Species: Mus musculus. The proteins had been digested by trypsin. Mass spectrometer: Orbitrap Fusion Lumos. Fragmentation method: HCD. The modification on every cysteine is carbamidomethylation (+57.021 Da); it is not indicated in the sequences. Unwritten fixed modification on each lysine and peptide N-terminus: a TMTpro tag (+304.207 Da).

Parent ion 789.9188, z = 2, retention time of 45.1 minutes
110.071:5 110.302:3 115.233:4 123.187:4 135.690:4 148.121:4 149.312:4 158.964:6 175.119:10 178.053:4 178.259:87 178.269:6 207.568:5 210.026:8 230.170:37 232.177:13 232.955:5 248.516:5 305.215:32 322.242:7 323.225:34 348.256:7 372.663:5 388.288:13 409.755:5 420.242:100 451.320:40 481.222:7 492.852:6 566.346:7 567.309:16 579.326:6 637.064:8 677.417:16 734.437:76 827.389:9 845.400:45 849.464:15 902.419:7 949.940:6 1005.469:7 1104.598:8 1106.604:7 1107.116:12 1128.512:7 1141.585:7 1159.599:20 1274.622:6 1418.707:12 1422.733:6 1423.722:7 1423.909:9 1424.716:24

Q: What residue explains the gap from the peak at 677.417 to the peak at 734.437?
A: For a gap of 57.020, the match is glycine (G), with residue mass 57.021.

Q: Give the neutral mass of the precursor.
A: 1577.823 Da = 2 × (m/z − 1.00728).

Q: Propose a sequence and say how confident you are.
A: N(deam)FYDGPEK
Confidence: 99%

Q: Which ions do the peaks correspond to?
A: 420.242 is b1 | 734.437 is y4 | 845.400 is b4 | 451.320 is y1 | 305.215 is cleaved tag | 1159.599 is y7 | 677.417 is y3 | 567.309 is b2 | 849.464 is y5 | 827.389 is b4-H2O | 902.419 is b5 | 1128.512 is b7 | 1141.585 is y7-H2O